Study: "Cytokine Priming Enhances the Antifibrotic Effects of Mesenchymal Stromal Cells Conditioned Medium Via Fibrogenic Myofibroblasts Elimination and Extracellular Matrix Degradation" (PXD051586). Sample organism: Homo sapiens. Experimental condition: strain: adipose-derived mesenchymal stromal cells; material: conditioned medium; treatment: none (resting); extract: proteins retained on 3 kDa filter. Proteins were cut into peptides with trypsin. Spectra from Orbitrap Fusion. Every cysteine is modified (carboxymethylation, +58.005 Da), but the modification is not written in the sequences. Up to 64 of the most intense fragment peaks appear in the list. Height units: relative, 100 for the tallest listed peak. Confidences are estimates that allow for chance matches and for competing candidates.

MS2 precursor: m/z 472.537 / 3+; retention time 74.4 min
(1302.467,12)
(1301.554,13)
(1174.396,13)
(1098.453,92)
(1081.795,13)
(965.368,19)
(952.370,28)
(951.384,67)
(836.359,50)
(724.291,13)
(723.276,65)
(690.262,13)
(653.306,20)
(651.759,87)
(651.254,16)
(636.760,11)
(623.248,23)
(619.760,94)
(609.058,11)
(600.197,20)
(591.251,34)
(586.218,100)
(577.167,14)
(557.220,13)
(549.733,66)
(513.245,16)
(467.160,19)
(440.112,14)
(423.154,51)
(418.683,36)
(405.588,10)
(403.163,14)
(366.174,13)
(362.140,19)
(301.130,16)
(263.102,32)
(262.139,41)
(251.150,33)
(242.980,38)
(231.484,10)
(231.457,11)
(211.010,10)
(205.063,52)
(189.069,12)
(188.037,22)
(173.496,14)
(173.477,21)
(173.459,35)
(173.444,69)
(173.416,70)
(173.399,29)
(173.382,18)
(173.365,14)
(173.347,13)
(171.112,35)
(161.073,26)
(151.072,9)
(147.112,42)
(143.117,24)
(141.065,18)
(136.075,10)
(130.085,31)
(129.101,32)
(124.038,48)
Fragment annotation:
- 147.11: y1 +K
- 262.14: y2 +D
- 423.15: y3 +C
- 586.22: y4 +Y
- 723.28: y5 +H
- 362.14: y5²⁺
- 836.36: y6 +L
- 418.68: y6²⁺
- 951.38: y7 +D
- 1098.45: y8 +F
- 549.73: y8²⁺
- 623.25: y9²⁺ +M(ox)
- 651.76: y10²⁺ +G
- 171.11: b2 +LG
- 129.10: y1-H2O
- 130.09: y1-NH3
- 591.25: y9-CH4SO²⁺
- 619.76: y10-CH4SO²⁺
- 143.12: a2
- 205.06: internal GM(ox)
- 251.15: internal LH
- 263.10: internal FD
- 301.13: internal HY
- 366.17: internal DLH
- 440.11: internal YCD
- 467.16: internal GM(ox)FD
- 513.25: internal FDLH
- 577.17: internal HYCD
- 136.08: Imm-Y
Call: LGM(ox)FDLHYCDK
Posterior probability: 0.99
Modifications: oxidation on M3
Bond coverage: 10 of 10
Protein's organism: Bos taurus
Residues whose order the peaks leave open: none